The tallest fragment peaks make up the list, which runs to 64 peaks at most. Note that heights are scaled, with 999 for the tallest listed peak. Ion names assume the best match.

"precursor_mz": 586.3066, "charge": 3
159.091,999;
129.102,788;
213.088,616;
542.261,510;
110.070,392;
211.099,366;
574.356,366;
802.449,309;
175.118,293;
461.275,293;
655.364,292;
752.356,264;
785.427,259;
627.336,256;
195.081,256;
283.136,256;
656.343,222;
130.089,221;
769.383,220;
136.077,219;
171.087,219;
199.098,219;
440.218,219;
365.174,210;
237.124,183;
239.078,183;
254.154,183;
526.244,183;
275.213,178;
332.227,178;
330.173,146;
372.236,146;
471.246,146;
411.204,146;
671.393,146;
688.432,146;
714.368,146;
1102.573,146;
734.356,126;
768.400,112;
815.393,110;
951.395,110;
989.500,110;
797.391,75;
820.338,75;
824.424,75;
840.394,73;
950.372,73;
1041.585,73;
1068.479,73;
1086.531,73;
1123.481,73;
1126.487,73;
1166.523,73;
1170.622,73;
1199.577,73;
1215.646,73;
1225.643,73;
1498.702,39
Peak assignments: {"imm. W": 159.091, "y(1)-H2O": 129.102, "b(5)": 542.261, "y(5)": 574.356, "y(7)": 802.449, "y(4)": 461.275, "b(7)-NH3": 752.356, "y(7)-NH3": 785.427, "b(7)": 769.383, "internal-NPDI": 440.218, "b(9)-H2O++": 526.244, "y(2)": 275.213, "y(3)": 332.227, "b(3)": 330.173, "y(12)++": 714.368, "y(9)": 1102.573, "b(14)-NH3++": 797.391, "b(10)-NH3": 1166.523, "y(10)": 1215.646}
Candidates:
- KSNPDINWNNLEGKK, 99%
Modifications: none; Calculated monoisotopic mass: 1755.8904 Da; Error: +4.3 ppm; Matched intensity: 44%; Backbone bonds with an ion: 9 of 14; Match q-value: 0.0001; Neutral mass: 1755.898 Da; Stretches of unproven order: K1-N3, P4-D5

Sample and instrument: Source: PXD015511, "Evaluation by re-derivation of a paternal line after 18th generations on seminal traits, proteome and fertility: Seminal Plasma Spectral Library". The material is from Oryctolagus cuniculus. The study asks whether 18 generations of selection for daily weight gain in a paternal rabbit line changed semen traits, the seminal plasma and sperm proteome, and fertility, by comparing two groups re-derived from vitrified embryos. These runs form a spectral library: a pool of seminal plasma from both groups, split into gel slices and run in data-dependent mode to support later SWATH quantification. Conditions of this sample: strain: paternal line R; material: seminal plasma; extract: 1D SDS-PAGE gel slices, in-gel trypsin digest. enzyme=trypsin. Measured on TripleTOF 5600.